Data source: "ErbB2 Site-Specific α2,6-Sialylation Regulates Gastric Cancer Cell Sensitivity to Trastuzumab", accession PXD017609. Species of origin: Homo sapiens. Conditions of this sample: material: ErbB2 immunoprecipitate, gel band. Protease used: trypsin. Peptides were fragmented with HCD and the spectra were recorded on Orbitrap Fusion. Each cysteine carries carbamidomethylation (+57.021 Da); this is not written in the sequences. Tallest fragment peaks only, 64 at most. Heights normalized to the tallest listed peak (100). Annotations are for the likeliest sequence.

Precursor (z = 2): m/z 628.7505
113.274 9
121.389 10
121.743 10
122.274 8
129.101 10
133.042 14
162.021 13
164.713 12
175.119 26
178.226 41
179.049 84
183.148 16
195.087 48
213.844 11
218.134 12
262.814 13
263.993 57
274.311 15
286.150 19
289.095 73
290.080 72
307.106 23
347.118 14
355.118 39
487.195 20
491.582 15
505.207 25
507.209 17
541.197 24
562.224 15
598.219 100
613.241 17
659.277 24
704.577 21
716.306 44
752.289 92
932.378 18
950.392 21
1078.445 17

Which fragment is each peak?
immonium C(cam) (133.042) | y1 (179.049) | b2 (195.087) | y2-H2O (289.095) | y2-NH3 (290.080) | y2 (307.106) | internal CW (347.118) | b3 (355.118) | y4-H2O (487.195) | y4 (505.207) | b4 (541.197) | y5 (562.224) | b5 (598.219) | y6 (659.277) | y7 (716.306) | b7 (752.289) | b9-H2O (932.378) | b9 (950.392) | b10 (1078.445)

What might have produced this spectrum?
GHCWGPGPTQC
Reliability: 0.99
Also possible: none in contention